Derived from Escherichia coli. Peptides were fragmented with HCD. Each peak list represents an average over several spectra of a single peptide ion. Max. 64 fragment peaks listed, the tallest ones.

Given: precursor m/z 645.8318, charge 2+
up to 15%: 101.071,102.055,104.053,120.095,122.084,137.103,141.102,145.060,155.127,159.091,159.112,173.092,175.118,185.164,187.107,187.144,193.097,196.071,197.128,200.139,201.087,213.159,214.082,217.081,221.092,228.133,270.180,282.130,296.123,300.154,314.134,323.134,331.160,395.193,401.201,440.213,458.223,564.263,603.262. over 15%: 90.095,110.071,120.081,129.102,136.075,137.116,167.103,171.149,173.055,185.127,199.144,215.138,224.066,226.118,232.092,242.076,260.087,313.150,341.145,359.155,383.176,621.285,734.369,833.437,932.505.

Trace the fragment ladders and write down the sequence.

With m/z 645.8318 and charge 2+, the precursor has a neutral mass of 1289.649 Da.

For the y series, read from the C-terminus and start from water plus a proton (19.018):
y1 185.127: +166.109 = R(+10.01)
y2 300.154: +115.027 = D
y3 401.201: +101.047 = T
y4 564.263: +163.062 = Y
y5 621.285: +57.022 = G
y6 734.369: +113.084 = L/I
y7 833.437: +99.068 = V
y8 932.505: +99.068 = V
From the last y ion to the whole peptide (MH+): 358.15 = a stretch that the mass alone does not identify

From a start of one proton (1.007), the b ions read from the N-terminal end:
b2 173.055: +172.048 = a gap that may be D + G (this step gives no order)
b3 260.087: +87.032 = S
b4 359.155: +99.068 = V
b5 458.223: +99.068 = V

From these steps alone: [gap 172.048]SVVVLGYTDR(+10.01). Each L may be isoleucine.

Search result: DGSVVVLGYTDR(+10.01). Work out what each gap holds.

The gap of 172.048 is DG, calculated 172.048.
Peptide mass: 1289.649 Da (calculated).

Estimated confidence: 0.99
What each peak is: imm. Y at 136.075, a2 at 145.060, int SV-CO at 159.112, int VV-CO at 171.149, b2 at 173.055, y1 at 185.127, int VL-CO at 185.164, int SV at 187.107, int GY-CO at 193.097, int VV at 199.144, int VL at 213.159, int TD at 217.081, int GY at 221.092, a3 at 232.092, b3-H2O at 242.076, b3 at 260.087, int VLG at 270.180, y2 at 300.154, a4 at 331.160, b4-H2O at 341.145, b4 at 359.155, y3 at 401.201, b5-H2O at 440.213, b5 at 458.223, y4 at 564.263, y5 at 621.285, y6 at 734.369, y7 at 833.437, y8 at 932.505